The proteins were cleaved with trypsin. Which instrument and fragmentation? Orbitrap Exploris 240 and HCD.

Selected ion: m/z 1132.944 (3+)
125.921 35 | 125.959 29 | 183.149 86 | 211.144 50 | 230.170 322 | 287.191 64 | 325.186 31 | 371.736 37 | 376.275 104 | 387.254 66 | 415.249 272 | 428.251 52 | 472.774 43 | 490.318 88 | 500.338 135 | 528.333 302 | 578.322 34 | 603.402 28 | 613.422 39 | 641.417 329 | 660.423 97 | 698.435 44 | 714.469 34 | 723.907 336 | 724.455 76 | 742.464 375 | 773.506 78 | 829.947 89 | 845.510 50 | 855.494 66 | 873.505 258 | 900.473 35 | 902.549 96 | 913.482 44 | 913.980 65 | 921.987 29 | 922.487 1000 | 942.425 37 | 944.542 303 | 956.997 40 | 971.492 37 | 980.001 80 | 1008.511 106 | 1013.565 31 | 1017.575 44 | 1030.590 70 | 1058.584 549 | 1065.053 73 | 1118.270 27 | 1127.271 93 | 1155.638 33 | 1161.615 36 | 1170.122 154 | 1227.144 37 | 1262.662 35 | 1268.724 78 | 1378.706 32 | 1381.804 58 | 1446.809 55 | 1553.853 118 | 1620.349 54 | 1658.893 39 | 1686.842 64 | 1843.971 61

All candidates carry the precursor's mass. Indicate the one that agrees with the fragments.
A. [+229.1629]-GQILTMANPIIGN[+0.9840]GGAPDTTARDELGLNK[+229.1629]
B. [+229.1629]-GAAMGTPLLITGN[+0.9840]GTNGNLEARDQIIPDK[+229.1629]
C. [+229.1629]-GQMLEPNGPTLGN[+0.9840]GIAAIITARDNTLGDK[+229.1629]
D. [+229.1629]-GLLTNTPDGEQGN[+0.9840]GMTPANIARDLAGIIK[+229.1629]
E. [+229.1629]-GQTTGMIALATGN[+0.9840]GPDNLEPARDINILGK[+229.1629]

A ([+229.1629]-GQILTMANPIIGN[+0.9840]GGAPDTTARDELGLNK[+229.1629]).

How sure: 99%
Peak labels:
mz,ion
183.15,int. PI-CO
211.14,int. PI
230.17,whole tag
287.19,b1
325.19,int. NPI
376.28,y1
387.25,y5^2+
415.25,b2
490.32,y2
500.34,a3
528.33,b3
603.40,y3
613.42,a4
641.42,b4
660.42,y4
714.47,a5
723.91,y11^2+
724.46,b5-H2O
742.46,b5
773.51,y5
829.95,y13^2+
845.51,a6
855.49,b6-H2O
873.51,b6
902.55,y6
913.48,y16-H2O^2+
913.98,y16-NH3^2+
922.49,y16^2+
944.54,b7
971.49,y17-NH3^2+
980.00,y17^2+
1008.51,y18^2+
1017.58,y7
1030.59,a8
1058.58,b8
1065.05,y19^2+
1127.27,p-NH3^3+
1155.64,b9
1161.62,y21-NH3^2+
1170.12,y21^2+
1227.14,y22^2+
1262.66,y23^2+
1268.72,b10
1378.71,y25^2+
1381.80,b11
1446.81,y11
1553.85,b13
1658.89,y13
1843.97,y16